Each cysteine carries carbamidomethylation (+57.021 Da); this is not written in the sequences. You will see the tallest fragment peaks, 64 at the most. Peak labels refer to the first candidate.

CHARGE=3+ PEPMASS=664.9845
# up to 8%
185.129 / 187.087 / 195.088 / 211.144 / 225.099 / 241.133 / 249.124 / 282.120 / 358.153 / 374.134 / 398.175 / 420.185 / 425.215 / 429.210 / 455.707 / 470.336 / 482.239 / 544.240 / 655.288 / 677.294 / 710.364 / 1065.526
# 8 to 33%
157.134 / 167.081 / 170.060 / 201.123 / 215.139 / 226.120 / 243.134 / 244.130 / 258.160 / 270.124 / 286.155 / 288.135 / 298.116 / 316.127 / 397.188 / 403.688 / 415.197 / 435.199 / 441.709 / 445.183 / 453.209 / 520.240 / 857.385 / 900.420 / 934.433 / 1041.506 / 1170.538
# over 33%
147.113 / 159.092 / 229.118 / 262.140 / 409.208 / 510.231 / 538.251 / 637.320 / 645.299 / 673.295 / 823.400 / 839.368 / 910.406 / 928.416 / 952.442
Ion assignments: y(1) = 147.113 | internal-AI-CO = 157.134 | immonium W = 159.092 | internal-AI = 185.129 | internal-HG = 195.088 | a(2) = 201.123 | internal-IE-CO = 215.139 | internal-SH = 225.099 | b(2) = 229.118 | internal-IE = 243.134 | y(2)-H2O = 244.130 | internal-WV-CO = 258.160 | y(2) = 262.140 | internal-SHG = 282.120 | internal-WV = 286.155 | internal-EW-CO = 288.135 | internal-EW-H2O = 298.116 | internal-EW = 316.127 | internal-HGY = 358.153 | internal-EWV-H2O = 397.188 | y(6)-NH3 2+ = 403.688 | y(3) = 409.208 | internal-EWV = 415.197 | b(8)-H2O 2+ = 420.185 | a(4) = 425.215 | b(4)-H2O = 435.199 | internal-SHGY = 445.183 | b(4) = 453.209 | b(9)-H2O 2+ = 455.707 | a(5) = 482.239 | b(5) = 510.231 | y(4)-H2O = 520.240 | y(4) = 538.251 | internal-EWVE = 544.240 | y(5) = 637.320 | a(6) = 645.299 | b(6)-H2O = 655.288 | b(6) = 673.295 | y(6) = 823.400 | b(8)-H2O = 839.368 | b(8) = 857.385 | a(9) = 900.420 | b(9)-H2O = 910.406 | b(9) = 928.416 | y(7)-H2O = 934.433 | y(7) = 952.442 | b(10) = 1041.506 | y(8) = 1065.526 | b(11) = 1170.538
Candidate: DLSHGYPSAIEWVEFDK - near certain
Mods: none
Chemical formula: C92H129N21O29
Monoisotopic mass: 1991.9265 Da
Error: +2.6 ppm
Protein match: Thioredoxin domain-containing protein (txdc-12.2, Q9N5S7)
Position in protein: 25-41
Measured neutral mass: 1991.932 Da
Residues the ladder does not order: D1-L2, S3-H4, P7-S8

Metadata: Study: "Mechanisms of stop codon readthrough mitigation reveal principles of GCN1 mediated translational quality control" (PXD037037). The study covers Caenorhabditis elegans and Homo sapiens. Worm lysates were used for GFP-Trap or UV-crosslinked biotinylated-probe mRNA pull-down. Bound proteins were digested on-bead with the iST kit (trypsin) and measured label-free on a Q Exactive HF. Cleaved with trypsin. The measurements used Q Exactive HF as the mass spectrometer and HCD for fragmentation.